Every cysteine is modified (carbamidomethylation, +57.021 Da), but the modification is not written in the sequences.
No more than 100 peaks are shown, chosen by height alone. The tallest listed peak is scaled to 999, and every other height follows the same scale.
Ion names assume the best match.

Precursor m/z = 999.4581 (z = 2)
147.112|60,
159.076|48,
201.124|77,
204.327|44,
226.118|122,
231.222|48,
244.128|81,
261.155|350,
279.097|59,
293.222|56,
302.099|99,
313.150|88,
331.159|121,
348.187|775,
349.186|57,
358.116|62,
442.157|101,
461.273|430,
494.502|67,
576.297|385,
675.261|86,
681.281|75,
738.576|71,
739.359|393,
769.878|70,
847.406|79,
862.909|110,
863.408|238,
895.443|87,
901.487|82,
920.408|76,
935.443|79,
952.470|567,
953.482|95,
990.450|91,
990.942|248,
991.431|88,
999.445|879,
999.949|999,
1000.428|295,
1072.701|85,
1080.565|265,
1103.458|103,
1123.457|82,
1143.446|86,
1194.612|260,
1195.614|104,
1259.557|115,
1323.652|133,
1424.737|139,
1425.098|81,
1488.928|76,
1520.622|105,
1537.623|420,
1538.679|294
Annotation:
147.112 → y1 +K
261.155 → y2 +N
348.187 → y3 +S
461.273 → y4 +I
576.297 → y5 +D
739.359 → y6 +Y
895.443 → y8 +GV
952.470 → y9 +G
1080.565 → y10 +K
1194.612 → y11 +N
1323.652 → y12 +E
769.878 → y14^2 +NT
862.909 → y16^2 +GE
920.408 → y17^2 +D
159.076 → b2 +GT
675.261 → b7
1103.458 → b11
1259.557 → b13 +GV
1537.623 → b15 +YD
244.128 → y2-NH3
331.159 → y3-NH3
935.443 → y9-NH3
442.157 → b5-H2O
1143.446 → b12-NH3
1520.622 → b15-NH3
990.450 → precursor-H2O^2
990.942 → precursor-NH3^2
201.124 → IS internal
279.097 → YD internal
302.099 → DGE internal
1195.614 → y11 M+1
Candidate: GTDGENTENKGGVYDISNK
Confidence in the match: high
Other contenders: none
Modifications: none
Formula: C81H128N24O35
Neutral mass: 1996.902 Da
Order not shown by the fragments: G1-T2, G4-E5, N6-T7, G12-V13

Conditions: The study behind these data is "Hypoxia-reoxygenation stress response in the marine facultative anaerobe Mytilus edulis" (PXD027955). The sample under study is from Mytilus edulis. Recorded for this sample: material: digestive gland mitochondria; extract: phosphoprotein enrichment; treatment: hypoxia-reoxygenation (10 min anoxia, 15 min reoxygenation). Cleavage enzyme: trypsin. The mass spectrometer was Q Exactive.